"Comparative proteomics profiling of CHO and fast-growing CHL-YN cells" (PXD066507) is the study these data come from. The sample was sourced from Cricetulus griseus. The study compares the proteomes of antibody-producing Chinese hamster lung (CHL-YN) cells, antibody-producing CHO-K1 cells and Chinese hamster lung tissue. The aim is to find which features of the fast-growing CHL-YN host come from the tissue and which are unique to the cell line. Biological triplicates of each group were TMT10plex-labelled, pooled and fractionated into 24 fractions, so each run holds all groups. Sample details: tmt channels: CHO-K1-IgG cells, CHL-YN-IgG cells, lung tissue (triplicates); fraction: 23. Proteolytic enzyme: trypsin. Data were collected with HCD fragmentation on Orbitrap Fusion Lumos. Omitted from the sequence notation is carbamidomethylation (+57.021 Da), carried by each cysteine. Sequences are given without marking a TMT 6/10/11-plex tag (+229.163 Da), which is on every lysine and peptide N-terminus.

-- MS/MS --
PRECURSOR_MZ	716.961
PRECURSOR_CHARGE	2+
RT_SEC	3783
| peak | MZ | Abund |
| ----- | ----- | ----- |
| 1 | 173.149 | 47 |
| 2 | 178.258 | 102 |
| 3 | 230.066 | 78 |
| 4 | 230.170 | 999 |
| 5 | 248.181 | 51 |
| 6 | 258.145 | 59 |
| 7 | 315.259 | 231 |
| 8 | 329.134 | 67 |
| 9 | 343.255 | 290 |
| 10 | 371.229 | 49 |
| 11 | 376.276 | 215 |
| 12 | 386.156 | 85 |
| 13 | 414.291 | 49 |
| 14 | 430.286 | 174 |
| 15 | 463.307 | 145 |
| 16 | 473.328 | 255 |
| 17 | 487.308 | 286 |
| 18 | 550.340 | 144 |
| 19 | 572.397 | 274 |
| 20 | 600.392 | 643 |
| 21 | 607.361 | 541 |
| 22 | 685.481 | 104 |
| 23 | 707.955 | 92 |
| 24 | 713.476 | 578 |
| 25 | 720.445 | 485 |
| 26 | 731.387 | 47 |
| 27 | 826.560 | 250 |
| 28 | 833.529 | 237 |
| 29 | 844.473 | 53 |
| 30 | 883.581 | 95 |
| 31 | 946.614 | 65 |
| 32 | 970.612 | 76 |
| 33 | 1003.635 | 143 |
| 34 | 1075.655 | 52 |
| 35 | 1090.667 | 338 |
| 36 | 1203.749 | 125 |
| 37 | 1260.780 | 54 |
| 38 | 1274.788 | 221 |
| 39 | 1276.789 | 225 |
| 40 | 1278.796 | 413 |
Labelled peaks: 230.170 [intact tag]; 258.145 [internal SGL]; 315.259 [a1]; 343.255 [b1]; 371.229 [internal SGLI]; 376.276 [y1]; 430.286 [b2]; 463.307 [y2]; 487.308 [b3]; 550.340 [y3]; 572.397 [a4]; 600.392 [b4]; 607.361 [y4]; 685.481 [a5]; 707.955 [p-H2O(2+)]; 713.476 [b5]; 720.445 [y5]; 826.560 [b6]; 833.529 [y6]; 883.581 [b7]; 946.614 [y7]; 970.612 [b8]; 1003.635 [y8]; 1090.667 [y9]
Interpretation: LSGLIIGSSK
Confidence: secure
Theoretical neutral mass: 1431.9067 Da; Neutral mass: 1431.907 Da